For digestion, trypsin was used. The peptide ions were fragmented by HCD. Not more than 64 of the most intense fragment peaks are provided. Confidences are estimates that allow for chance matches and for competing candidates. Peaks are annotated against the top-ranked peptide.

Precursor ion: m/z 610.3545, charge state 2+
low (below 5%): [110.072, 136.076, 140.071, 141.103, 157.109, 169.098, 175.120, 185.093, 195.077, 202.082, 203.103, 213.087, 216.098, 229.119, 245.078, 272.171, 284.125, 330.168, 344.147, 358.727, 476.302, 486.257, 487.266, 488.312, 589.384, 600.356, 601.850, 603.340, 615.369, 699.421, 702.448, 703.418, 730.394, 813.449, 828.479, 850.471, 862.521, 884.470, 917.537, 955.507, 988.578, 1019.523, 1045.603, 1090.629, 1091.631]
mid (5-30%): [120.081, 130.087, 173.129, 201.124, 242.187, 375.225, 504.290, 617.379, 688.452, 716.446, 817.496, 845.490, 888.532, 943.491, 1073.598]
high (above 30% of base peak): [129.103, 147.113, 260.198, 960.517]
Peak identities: 147.113 (y1) | 260.198 (y2) | 375.225 (y3) | 603.340 (y5) | 504.290 (b4) | 617.379 (b5) | 716.446 (b6) | 358.727 (b6^2+) | 845.490 (b7) | 960.517 (b8) | 1073.598 (b9) | 129.103 (y1-H2O) | 130.087 (y1-NH3) | 242.187 (y2-H2O) | 486.257 (y4-H2O) | 1045.603 (y9-H2O) | 487.266 (b4-NH3) | 600.356 (b5-NH3) | 699.421 (b6-NH3) | 943.491 (b8-NH3) | 476.302 (a4) | 589.384 (a5) | 688.452 (a6) | 817.496 (a7) | 601.850 (prec-NH3^2+) | 201.124 (VE-CO internal) | 229.119 (VE internal) | 245.078 (ED internal) | 344.147 (VED internal) | 136.076 (imm. Y)
Candidate: RYALLVEDLK - 99%
Theoretical neutral mass: 1218.6972 Da | Mass error: -2.3 ppm | Intensity explained: 80% | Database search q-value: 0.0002 | Measured neutral mass: 1218.694 Da